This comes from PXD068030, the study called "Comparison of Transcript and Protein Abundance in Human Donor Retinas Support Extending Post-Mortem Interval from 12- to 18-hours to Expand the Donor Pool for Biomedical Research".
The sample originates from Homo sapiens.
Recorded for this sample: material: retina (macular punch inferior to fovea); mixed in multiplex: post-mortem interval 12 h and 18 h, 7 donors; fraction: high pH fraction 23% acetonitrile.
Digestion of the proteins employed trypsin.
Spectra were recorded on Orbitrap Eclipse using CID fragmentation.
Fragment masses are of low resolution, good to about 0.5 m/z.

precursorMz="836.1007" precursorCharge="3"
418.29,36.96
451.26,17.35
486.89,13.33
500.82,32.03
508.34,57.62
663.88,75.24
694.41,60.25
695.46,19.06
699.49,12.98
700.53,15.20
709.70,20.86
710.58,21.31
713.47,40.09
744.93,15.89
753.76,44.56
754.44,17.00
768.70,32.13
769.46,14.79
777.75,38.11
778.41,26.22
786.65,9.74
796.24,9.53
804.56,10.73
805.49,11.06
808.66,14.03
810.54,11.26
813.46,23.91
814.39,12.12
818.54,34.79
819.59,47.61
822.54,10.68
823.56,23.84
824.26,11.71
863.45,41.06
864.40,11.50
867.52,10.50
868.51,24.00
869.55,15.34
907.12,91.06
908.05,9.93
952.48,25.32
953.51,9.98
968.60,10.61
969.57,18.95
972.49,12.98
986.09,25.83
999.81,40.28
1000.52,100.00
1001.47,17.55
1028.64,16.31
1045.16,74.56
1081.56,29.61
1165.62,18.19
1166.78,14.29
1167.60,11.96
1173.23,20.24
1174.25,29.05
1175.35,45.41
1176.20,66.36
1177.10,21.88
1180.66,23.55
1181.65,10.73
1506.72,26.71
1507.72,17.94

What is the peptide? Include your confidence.
(tmtpro)-LPQGYHPNDVEEEWGK(tmtpro)
Assignment confidence: secure, 99%

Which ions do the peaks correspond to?
418.29 (b1), 451.26 (y1), 500.82 (b6(2+)), 508.34 (y2), 663.88 (b9(2+)), 694.41 (y3), 695.46 (y3 M+1), 700.53 (b4), 713.47 (b10(2+)), 744.93 (y10-18(2+)), 753.76 (y10(2+)), 777.75 (b11(2+)), 805.49 (y4-18), 813.46 (y11-18(2+)), 822.54 (y11(2+)), 823.56 (y4), 863.45 (b5), 864.40 (b5 M+1), 907.12 (b13(2+)), 952.48 (y5), 953.51 (y5 M+1), 999.81 (b14(2+)), 1000.52 (b6), 1001.47 (b6 M+1), 1028.64 (b15(2+)), 1045.16 (y15(2+)), 1081.56 (y6), 1180.66 (y7), 1181.65 (y7 M+1), 1506.72 (y10), 1507.72 (y10 M+1)

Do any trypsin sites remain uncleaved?
None were missed.

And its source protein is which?
Microtubule-actin cross-linking factor 1, isoforms 1/2/3/4/5 (MACF1, Q9UPN3), residues 392 to 407.

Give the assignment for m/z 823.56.
Ion: y4. m/z: 823.56. Corresponds to the last 4 residues (EWGK), charge 1+.

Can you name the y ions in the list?
y1, y2, y3, y4, y5, y6, y7, y10, y11 and y15.